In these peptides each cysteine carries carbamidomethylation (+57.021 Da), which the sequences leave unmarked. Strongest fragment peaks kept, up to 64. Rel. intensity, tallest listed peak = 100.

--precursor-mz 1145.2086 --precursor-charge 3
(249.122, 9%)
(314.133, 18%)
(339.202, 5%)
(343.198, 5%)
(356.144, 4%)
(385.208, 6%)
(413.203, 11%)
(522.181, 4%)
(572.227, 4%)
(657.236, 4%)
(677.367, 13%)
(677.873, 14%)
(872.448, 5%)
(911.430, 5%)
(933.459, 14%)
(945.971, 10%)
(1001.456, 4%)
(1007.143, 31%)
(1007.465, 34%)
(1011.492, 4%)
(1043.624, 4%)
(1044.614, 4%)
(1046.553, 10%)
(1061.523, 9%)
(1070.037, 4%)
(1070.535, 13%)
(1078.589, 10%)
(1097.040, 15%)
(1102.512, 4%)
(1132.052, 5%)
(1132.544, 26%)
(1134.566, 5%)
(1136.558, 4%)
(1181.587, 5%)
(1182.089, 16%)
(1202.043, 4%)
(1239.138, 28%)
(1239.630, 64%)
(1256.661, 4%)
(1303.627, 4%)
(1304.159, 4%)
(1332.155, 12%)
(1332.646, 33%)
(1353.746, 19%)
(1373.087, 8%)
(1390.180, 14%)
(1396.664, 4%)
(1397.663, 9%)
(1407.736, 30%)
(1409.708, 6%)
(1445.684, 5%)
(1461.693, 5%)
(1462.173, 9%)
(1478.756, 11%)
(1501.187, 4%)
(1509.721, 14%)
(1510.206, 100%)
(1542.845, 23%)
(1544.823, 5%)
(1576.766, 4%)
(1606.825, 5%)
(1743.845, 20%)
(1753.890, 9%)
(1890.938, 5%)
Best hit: FTYDQDGEPIQ[Deamidated]TFHFQAPTMATYQVVELR (more likely than not); alternatively FTYDQDGEPIQTFHFQAPTMATYQVVELR at M+1 (less likely)
Deamidation and a 13C precursor both add about 1 Da.
Assignments for the first candidate:
(249.122, 9%) [b2]
(314.133, 18%) [?]
(339.202, 5%) [?]
(343.198, 5%) [?]
(356.144, 4%) [?]
(385.208, 6%) [?]
(413.203, 11%) [?]
(522.181, 4%) [int. YDQD]
(572.227, 4%) [?]
(657.236, 4%) [?]
(677.367, 13%) [?]
(677.873, 14%) [?]
(872.448, 5%) [?]
(911.430, 5%) [?]
(933.459, 14%) [?]
(945.971, 10%) [y16++]
(1001.456, 4%) [?]
(1007.143, 31%) [?]
(1007.465, 34%) [?]
(1011.492, 4%) [?]
(1043.624, 4%) [?]
(1044.614, 4%) [?]
(1046.553, 10%) [?]
(1061.523, 9%) [y18-NH3++]
(1070.037, 4%) [y18++]
(1070.535, 13%) [?]
(1078.589, 10%) [y9]
(1097.040, 15%) [?]
(1102.512, 4%) [?]
(1132.052, 5%) [?]
(1132.544, 26%) [?]
(1134.566, 5%) [y19++]
(1136.558, 4%) [?]
(1181.587, 5%) [?]
(1182.089, 16%) [y20-H2O++]
(1202.043, 4%) [?]
(1239.138, 28%) [?]
(1239.630, 64%) [y21++]
(1256.661, 4%) [?]
(1303.627, 4%) [?]
(1304.159, 4%) [y22++]
(1332.155, 12%) [?]
(1332.646, 33%) [y23++]
(1353.746, 19%) [?]
(1373.087, 8%) [?]
(1390.180, 14%) [y24++]
(1396.664, 4%) [?]
(1397.663, 9%) [?]
(1407.736, 30%) [y12]
(1409.708, 6%) [?]
(1445.684, 5%) [y25-NH3++]
(1461.693, 5%) [?]
(1462.173, 9%) [?]
(1478.756, 11%) [y13]
(1501.187, 4%) [?]
(1509.721, 14%) [?]
(1510.206, 100%) [?]
(1542.845, 23%) [?]
(1544.823, 5%) [?]
(1576.766, 4%) [?]
(1606.825, 5%) [y14]
(1743.845, 20%) [?]
(1753.890, 9%) [y15]
(1890.938, 5%) [y16]

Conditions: Organism: Homo sapiens. The sample: material: lung tissue; clinical group: lung adenocarcinoma tumor; method: nanoLC-MS/MS, Q Exactive Plus, data-dependent, label-free. The protease here was trypsin. The fragments were produced by HCD.